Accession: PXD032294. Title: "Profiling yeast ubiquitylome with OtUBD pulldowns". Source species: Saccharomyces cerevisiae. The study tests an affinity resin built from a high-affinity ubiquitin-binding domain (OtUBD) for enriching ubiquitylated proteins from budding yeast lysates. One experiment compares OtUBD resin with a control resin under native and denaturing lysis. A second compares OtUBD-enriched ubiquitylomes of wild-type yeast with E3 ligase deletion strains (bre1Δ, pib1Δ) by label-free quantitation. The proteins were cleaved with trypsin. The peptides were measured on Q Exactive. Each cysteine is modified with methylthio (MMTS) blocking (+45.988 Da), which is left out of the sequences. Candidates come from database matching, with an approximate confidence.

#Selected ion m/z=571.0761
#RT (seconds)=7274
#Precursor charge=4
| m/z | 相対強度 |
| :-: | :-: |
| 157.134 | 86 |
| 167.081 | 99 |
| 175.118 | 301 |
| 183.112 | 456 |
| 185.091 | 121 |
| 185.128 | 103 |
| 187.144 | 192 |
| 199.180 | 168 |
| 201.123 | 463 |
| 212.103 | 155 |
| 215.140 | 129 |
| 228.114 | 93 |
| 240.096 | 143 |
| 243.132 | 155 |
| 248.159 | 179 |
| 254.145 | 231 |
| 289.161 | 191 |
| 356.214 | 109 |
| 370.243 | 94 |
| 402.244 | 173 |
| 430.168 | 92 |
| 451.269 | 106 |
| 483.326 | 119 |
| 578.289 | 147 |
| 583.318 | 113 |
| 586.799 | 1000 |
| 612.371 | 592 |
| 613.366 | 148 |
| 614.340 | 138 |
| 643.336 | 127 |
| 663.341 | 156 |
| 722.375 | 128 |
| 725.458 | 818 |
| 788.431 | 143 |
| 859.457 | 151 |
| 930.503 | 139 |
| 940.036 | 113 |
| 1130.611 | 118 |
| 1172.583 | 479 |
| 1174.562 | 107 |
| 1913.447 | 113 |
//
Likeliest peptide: KQILEILSALPNDQKENVTK
Confidence: 0.90
Modified residues: none; Chemical formula: C100H173N27O33; Monoisotopic mass: 2280.2689 Da; Share of listed intensity explained: 61%; Protein: Vacuolar-sorting protein BRO1 (BRO1, P48582); Organism: Saccharomyces cerevisiae; Observed mass: 2280.275 Da; Stretches of unproven order: K1-I3, S8-A9, P11-V18, T19-K20
Interpreted peaks: 248.16 (y2), 1172.58 (y10), 586.80 (y10^2), 643.34 (y11^2), 722.38 (y13^2), 370.24 (b3), 483.33 (b4), 612.37 (b5), 725.46 (b6), 578.29 (y10-17^2), 157.13 (int AL-28), 183.11 (int LS-18), 185.13 (int AL), 201.12 (int LS), 212.10 (int PN), 215.14 (int LE-28), 243.13 (int LE), 356.21 (int ILE)